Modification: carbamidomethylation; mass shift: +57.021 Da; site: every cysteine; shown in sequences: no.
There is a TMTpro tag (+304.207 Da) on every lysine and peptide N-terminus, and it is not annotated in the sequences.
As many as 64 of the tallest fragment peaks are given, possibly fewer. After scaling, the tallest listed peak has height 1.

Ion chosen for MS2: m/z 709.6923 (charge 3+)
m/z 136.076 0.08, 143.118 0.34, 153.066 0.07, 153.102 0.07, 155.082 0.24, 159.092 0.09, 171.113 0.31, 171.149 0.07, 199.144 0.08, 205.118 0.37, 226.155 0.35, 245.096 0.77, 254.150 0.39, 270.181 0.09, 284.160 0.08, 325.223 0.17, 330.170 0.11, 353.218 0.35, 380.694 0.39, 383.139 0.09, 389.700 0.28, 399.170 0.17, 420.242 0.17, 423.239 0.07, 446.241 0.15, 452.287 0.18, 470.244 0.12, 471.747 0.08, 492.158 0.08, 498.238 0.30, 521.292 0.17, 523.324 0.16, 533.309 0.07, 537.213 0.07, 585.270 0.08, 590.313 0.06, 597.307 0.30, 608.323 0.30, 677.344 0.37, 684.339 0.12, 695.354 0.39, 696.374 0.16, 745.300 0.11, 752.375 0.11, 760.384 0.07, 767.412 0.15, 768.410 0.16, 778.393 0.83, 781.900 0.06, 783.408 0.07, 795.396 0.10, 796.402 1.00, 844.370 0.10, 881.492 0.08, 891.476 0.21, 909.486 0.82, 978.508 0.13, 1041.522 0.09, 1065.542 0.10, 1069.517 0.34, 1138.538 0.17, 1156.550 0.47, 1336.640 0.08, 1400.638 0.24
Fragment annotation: 205.118 y2 +VS, 420.242 b1 +D, 521.292 b2 +T, 608.323 b3 +S, 695.354 b4 +S, 796.402 b5 +T, 909.486 b6 +L, 1069.517 b7 +C, 1156.550 b8 +S, 1400.638 b10 +PM[Oxidation], 590.313 b3-18, 677.344 b4-18, 778.393 b5-18, 891.476 b6-18, 1138.538 b8-18, 1336.640 b10-64, 768.410 a5, 881.492 a6, 1041.522 a7, 143.118 int VA-28, 155.082 int PG, 171.113 int VA, 171.149 int VV-28, 199.144 int VV, 245.096 int PM[Oxidation], 254.150 int PGV, 270.181 int VVA, 353.218 int PGVV, 399.170 int PM[Oxidation]PG, 452.287 int PGVVV, 492.158 int CSPM[Oxidation], 498.238 int PM[Oxidation]PGV, 523.324 int PGVVVA, 597.307 int PM[Oxidation]PGVV
Top hit: DTSSTLCSPM[Oxidation]PGVVVAVS
How sure: 55%
Alternatives: DTSSTLCSPMP[Oxidation]GVVVAVS (25%); DTSSTLCSP[Oxidation]MPGVVVAVS (15%)
Positional isomers that this scan does not fully resolve.
Protein: Propionyl-CoA carboxylase alpha chain, mitochondrial (Pcca, Q91ZA3)
Location: 653-670

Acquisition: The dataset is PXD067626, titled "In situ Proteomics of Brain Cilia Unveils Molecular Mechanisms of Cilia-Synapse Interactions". In terms of species, the sample is from Mus musculus. Recorded for this sample: extract: streptavidin-enriched biotinylated proteins; fraction: fraction 5. enzyme=trypsin. For these spectra the fragmentation method was HCD.